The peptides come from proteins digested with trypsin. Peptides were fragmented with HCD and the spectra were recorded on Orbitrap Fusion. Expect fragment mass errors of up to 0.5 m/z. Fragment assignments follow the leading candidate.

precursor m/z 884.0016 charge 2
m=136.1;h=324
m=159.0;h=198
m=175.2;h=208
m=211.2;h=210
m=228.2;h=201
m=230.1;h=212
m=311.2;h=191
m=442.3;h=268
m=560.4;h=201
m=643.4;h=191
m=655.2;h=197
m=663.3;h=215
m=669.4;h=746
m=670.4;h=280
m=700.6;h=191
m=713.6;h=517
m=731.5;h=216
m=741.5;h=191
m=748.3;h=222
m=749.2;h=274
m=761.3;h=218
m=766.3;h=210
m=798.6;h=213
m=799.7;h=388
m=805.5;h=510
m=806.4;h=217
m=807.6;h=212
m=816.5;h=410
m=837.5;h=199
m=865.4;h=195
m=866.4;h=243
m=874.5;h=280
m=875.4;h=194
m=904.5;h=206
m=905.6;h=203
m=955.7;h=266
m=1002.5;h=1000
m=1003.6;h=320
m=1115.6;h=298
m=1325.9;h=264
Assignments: 175.2: y1, 669.4: y7, 816.5: y8, 1002.5: y9, 1115.6: y10, 1325.9: y12, 442.3: b5, 159.0: imm W, 670.4: y7 iso1, 1003.6: y9 iso1
Leading candidate: SLLGAPLIWFPAPAASR
Certainty: probable
Formula: C85H131N21O20 | Error: +0.4 ppm | Matched intensity: 35% | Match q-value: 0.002 | Order not shown by the fragments: S1-A5, P6-L7, P11-S16